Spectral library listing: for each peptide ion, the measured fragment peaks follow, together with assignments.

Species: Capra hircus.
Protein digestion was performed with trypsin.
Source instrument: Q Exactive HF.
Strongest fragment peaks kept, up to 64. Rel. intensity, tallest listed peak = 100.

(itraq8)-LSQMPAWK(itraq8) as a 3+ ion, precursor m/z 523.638
805.487 25 (y4+)
764.426 31 (b4+)
736.426 18 (a4+)
708.434 34 (y3+)
675.388 25
637.392 45 (y2+)
633.383 96 (b3+)
621.306 29
620.311 15
615.375 34 (b3-H2O+)
605.386 20 (a3+)
588.355 15
587.358 15
532.334 11
505.324 29 (b2+)
491.262 23
487.314 56 (b2-H2O+)
472.325 30
461.300 12
451.312 89 (y1+)
418.293 95 (b1+)
390.298 15 (a1+)
376.238 10
310.688 16 (y2-NH3++)
305.209 59 (intact tag)
277.167 31
249.170 11
244.161 11
233.133 11
227.435 17
227.409 11
227.175 11
226.122 16
225.124 34
221.194 35
219.193 49
216.098 10
209.650 12
205.190 24
203.184 50
202.182 11
201.182 54
183.113 18
181.620 13
175.120 24
171.312 12
169.098 28
166.086 14
164.082 34
163.111 14
159.106 11
159.091 80 (Imm-W)
153.108 36
149.117 15
147.110 50
145.100 24
141.104 52
141.091 13
139.086 23
136.087 20
110.071 41
104.053 100 (Imm-M)
102.055 17
101.071 39 (Imm-Q)
Confidence in the match: confident, 99%

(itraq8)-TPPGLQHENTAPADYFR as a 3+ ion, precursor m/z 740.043
1715.833 4 (y15+)
1320.595 16 (y11+)
1183.541 30 (y10+)
1165.526 6 (y10-H2O+)
1054.491 28 (y9+)
1037.467 7 (y9-NH3+)
940.451 17 (y8+)
906.934 10 (y16++)
898.530 13 (b6+)
858.410 7 (y15++)
839.408 17 (y7+)
822.383 4 (y7-NH3+)
770.471 10 (b5+)
768.367 43 (y6+)
759.372 5
751.338 8 (y6-NH3+)
657.385 13 (b4+)
602.344 6
600.278 4 (y4+)
518.297 5 (b7++)
493.275 26 (internal-PPGLQ)
485.249 55 (y3+)
465.283 7
451.312 5
447.188 6 (internal-PADY)
419.195 5
406.257 42 (b1+)
396.226 8 (internal-PGLQ)
395.173 5
388.245 42
382.246 9
365.222 11
362.226 22
337.224 15
305.211 8 (intact tag)
305.161 7 (y2-NH3+)
284.124 18 (internal-PAD)
268.166 5 (internal-PGL)
267.109 8 (internal-HE)
252.133 8 (internal-PPG)
249.099 10 (internal-HE-H2O)
240.171 5
239.113 5 (internal-HE-CO)
221.194 9
221.103 7
219.193 8
203.184 15
201.183 17
175.119 30 (y1+)
171.113 6 (internal-GL)
163.111 8
159.104 8
158.093 6 (y1-NH3+)
155.081 10 (internal-PG)
149.116 5
147.109 15
145.101 9
143.109 6
141.103 6
141.092 5
139.087 4
136.076 11 (Imm-Y)
110.071 100 (Imm-H)
101.071 15 (Imm-Q)
Confidence in the match: confident, 99%

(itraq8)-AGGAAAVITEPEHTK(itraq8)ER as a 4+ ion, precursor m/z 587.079
1201.674 9
1200.654 28 (y7+)
1126.552 8
1103.609 6 (y6+)
974.571 12 (y5+)
896.453 15
837.505 15 (y4+)
829.370 16
802.467 31 (b7+)
772.424 17 (y10++)
715.878 27 (y9++)
703.399 97 (b6+)
698.326 38
675.406 9 (a6+)
656.349 15 (y8-H2O++)
632.363 89 (b5+)
604.370 10 (a5+)
600.833 100 (y7++)
600.335 8
591.830 7 (y7-H2O++)
583.301 9
570.346 9
561.326 79 (b4+)
552.309 7 (y6++)
534.354 11 (internal-TK(itraq8))
533.330 14 (a4+)
490.288 38 (b3+)
487.787 25 (y5++)
468.273 8
451.315 19
433.268 15 (b2+)
407.277 30
376.245 16 (b1+)
352.202 8
316.685 22
305.209 18 (intact tag)
281.168 11
228.135 8
223.200 9
221.194 16
219.193 21
205.191 13
203.184 27
203.103 10
201.183 23
199.108 6
197.129 12
189.091 8
187.144 7
185.165 10
175.119 28 (y1+)
171.113 7 (internal-AV)
163.112 11
159.104 6
153.108 8
149.117 6
147.109 17
145.100 13
141.092 13
139.087 7
133.043 9
110.071 35 (Imm-H)
104.053 11
102.055 9 (Imm-E)
Confidence in the match: confident, 99%

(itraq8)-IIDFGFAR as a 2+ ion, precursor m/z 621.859
1156.291 3
1102.612 6
1100.610 10
1096.602 10
1094.616 5
1082.602 6
1078.593 7
1018.543 3
938.511 50
850.497 9 (b5+)
835.417 7
825.423 24 (y7+)
712.340 22 (y6+)
695.310 4 (y6-NH3+)
646.402 21 (b3+)
597.435 6
597.315 100 (y5+)
580.290 9 (y5-NH3+)
555.781 3
531.377 6 (b2+)
450.246 8 (y4+)
439.198 5
433.216 9 (y4-NH3+)
418.292 29 (b1+)
415.207 3
393.228 5 (y3+)
390.300 7 (a1+)
381.966 3
376.198 9 (y3-NH3+)
352.165 7 (internal-FGF)
342.203 7
323.220 3
320.124 12 (internal-DFG)
305.210 11 (intact tag)
304.227 7
279.486 3
276.194 4
263.101 4 (internal-DF)
246.157 7 (y2+)
235.108 4 (internal-DF-CO)
229.129 12 (y2-NH3+)
227.444 5
227.413 10
221.194 6
219.191 4
210.149 3
205.191 4
205.096 5 (internal-FG)
203.183 16
201.182 18
186.122 5
182.154 8
175.119 42 (y1+)
171.316 4
163.111 7
159.104 6
158.092 15 (y1-NH3+)
149.117 4
147.109 12
145.100 10
143.108 4
139.087 4
112.087 5 (Imm-R-NH3)
110.072 7
Confidence in the match: confident, 99%

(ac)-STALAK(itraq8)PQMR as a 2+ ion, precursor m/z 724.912
1308.725 6
1306.704 11
1302.703 15
1300.695 7
1284.701 4
1218.727 9 (y8+)
1147.687 23 (y7+)
1145.597 7
1144.610 52
1127.603 6
1126.602 4
1034.602 42 (y6+)
1017.575 5 (y6-NH3+)
963.565 22 (y5+)
918.558 5 (b6+)
914.523 4
816.419 4
814.408 4
812.408 4
713.385 5
642.339 4
617.427 5 (internal-LAK(itraq8))
609.867 4 (y8++)
574.350 6 (y7++)
531.272 100 (y4+)
517.801 8 (y6++)
514.245 25 (y4-NH3+)
504.341 6 (internal-AK(itraq8))
497.219 7
487.313 5
486.258 6 (b5+)
471.235 8
461.300 8
415.220 20 (b4+)
388.283 5
357.160 9 (internal-PQM)
306.161 6 (y2+)
305.209 9
302.135 62 (b3+)
289.134 7 (y2-NH3+)
284.125 50 (b3-H2O+)
274.141 5 (a3+)
266.112 8
256.130 5
231.098 14 (b2+)
226.119 23 (internal-PQ)
223.202 5
221.195 8
219.194 7
213.087 65 (b2-H2O+)
205.191 11
203.184 19
201.183 18
198.124 4 (internal-PQ-CO)
195.077 32
175.119 27 (y1+)
173.092 4 (internal-TA)
158.093 4 (y1-NH3+)
147.109 9
145.100 8
141.091 7
139.087 6
129.102 6
112.087 5 (Imm-R-NH3)
Confidence in the match: confident, 99%